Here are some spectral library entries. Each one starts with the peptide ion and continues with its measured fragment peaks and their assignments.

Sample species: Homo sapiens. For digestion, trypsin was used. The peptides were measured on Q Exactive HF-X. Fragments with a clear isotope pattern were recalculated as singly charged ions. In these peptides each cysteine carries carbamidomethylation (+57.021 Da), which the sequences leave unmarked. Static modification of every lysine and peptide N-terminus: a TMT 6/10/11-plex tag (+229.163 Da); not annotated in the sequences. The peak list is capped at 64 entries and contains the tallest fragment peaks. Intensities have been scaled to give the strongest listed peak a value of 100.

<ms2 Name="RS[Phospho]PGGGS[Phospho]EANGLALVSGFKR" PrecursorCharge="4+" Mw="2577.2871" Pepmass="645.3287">
<productMz>2498.333 2480.323 2462.308 2418.367 2400.356 2382.345 2364.328 2243.230 2226.221 1928.060 1916.198 1831.008 1773.985 1659.942 1590.920 1572.906 1461.878 1445.679 1390.840 1374.640 1365.712 1283.826 1261.556 1219.774 1212.753 1183.757 1181.588 1163.577 1115.701 1106.692 1093.537 1035.655 1019.453 991.460 939.486 929.657 922.569 890.411 858.440 852.573 823.501 821.388 810.443 806.475 764.368 707.346 638.902 587.430 553.271 455.294 376.276 263.140 236.104 230.171 228.151 193.640 175.119 169.098 167.082 139.087 136.076 120.081 110.071 102.055</productMz>
<height>13 42 13 15 100 72 13 9 12 22 11 8 9 6 7 6 16 6 24 5 5 5 10 6 6 11 5 5 9 27 9 13 11 5 6 30 12 13 12 23 12 7 9 8 7 9 15 5 22 24 8 16 11 32 22 8 15 5 7 6 7 9 5 6</height>
<annotation>"" "" "" "" "" "" "" "" "" "y18-H3PO4" "" "y17-H3PO4" "y16-H3PO4" "y14-H3PO4" "y13" "y13-H2O" "y12" "b13-H3PO4" "y11" "b12-H3PO4" "" "" "b11-H3PO4" "y9" "" "" "" "" "" "y8" "" "y7" "b8-H3PO4" "" "" "" "y6" "b7-H3PO4" "" "" "y5" "b6" "" "y5-NH3" "b5" "b4" "y10(2+)" "" "b2" "b2-H3PO4" "" "" "" "tag ion" "b2-H3PO4(2+)" "b1(2+)" "y1" "" "" "" "" "imm(F)" "" "imm(E)"</annotation>
</ms2>
Match probability: 0.99

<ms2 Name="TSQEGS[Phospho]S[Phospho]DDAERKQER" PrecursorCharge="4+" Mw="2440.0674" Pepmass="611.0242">
<productMz>2264.139 2246.130 2228.108 2215.115 2210.091 2201.108 2089.009 2072.007 2044.023 2016.969 1915.917 1810.860 1792.849 1700.827 1682.816 1664.798 1635.827 1617.819 1570.782 1553.761 1537.866 1513.761 1510.749 1496.732 1444.744 1415.677 1375.716 1351.713 1260.689 1243.666 1221.748 1157.689 1145.662 1128.636 1100.473 1057.599 985.444 945.582 928.554 789.480 675.354 660.349 563.296 546.311 528.299 518.315 435.278 418.251 417.266 400.241 356.071 355.071 331.219 303.178 301.131 230.171 175.119 173.150 158.093 136.076 112.087 110.072 102.055 101.071</productMz>
<height>5 100 35 3 9 2 21 8 3 2 4 6 2 7 9 2 4 2 31 10 2 13 2 5 2 2 2 2 31 5 2 4 38 4 4 2 4 7 2 2 3 11 3 12 2 2 9 12 2 3 3 2 5 2 2 10 15 2 2 3 3 6 6 3</height>
<annotation>"" "" "" "" "" "" "" "" "" "" "" "" "" "" "" "" "" "" "" "" "" "" "" "" "y10-H3PO4" "" "y9" "" "y8" "y8-NH3" "" "" "y7" "y7-NH3" "" "y6-NH3" "" "y5" "y5-NH3" "y4" "b4" "" "" "b3" "b3-H2O" "a3" "" "b2" "" "b2-H2O" "" "" "b1" "" "" "tag ion" "y1" "" "y1-NH3" "" "imm(R-NH3)" "" "imm(E)" "imm(Q)"</annotation>
</ms2>
Match probability: 0.99

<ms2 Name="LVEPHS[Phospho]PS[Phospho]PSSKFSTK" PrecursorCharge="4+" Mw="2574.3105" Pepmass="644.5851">
<productMz>2478.343 2398.377 2380.367 2242.251 2223.241 2205.229 1827.019 1809.009 1712.956 1592.905 1574.894 1557.874 1523.884 1505.873 1436.815 1418.805 1408.820 1391.801 1339.798 1321.788 1280.693 1252.731 1242.745 1184.680 1181.676 1155.713 1138.550 1068.681 1058.583 1040.573 972.476 971.551 943.556 892.509 874.498 856.488 805.477 777.482 759.475 711.425 668.418 571.365 564.355 543.370 477.323 442.323 414.328 376.276 343.254 315.259 304.140 265.058 260.151 254.114 236.103 235.119 230.170 207.124 179.093 173.150 167.081 166.061 110.071 102.055</productMz>
<height>10 23 59 6 21 5 4 9 5 7 28 10 6 18 40 9 18 5 78 9 5 5 9 13 8 13 10 6 6 29 8 6 14 6 49 4 25 36 6 8 19 100 10 12 8 34 5 11 30 12 9 4 7 4 6 49 51 12 5 5 9 4 49 6</height>
<annotation>"" "" "" "" "" "" "" "" "" "" "" "" "" "y10-H3PO4" "" "" "y9-H3PO4" "" "y8" "y8-H2O" "" "" "y7" "" "" "y6" "b8-H3PO4" "y5" "" "" "b6" "b7-H3PO4" "" "" "b6-H3PO4" "" "b5" "a5" "" "y4" "b4" "b3" "y3" "a3" "y2" "b2" "a2" "y1" "b1" "a1" "" "internal S[Phospho]P" "" "" "" "internal PH" "tag ion" "internal PH-CO" "" "" "" "" "imm(H)" "imm(E)"</annotation>
</ms2>
Match probability: 0.98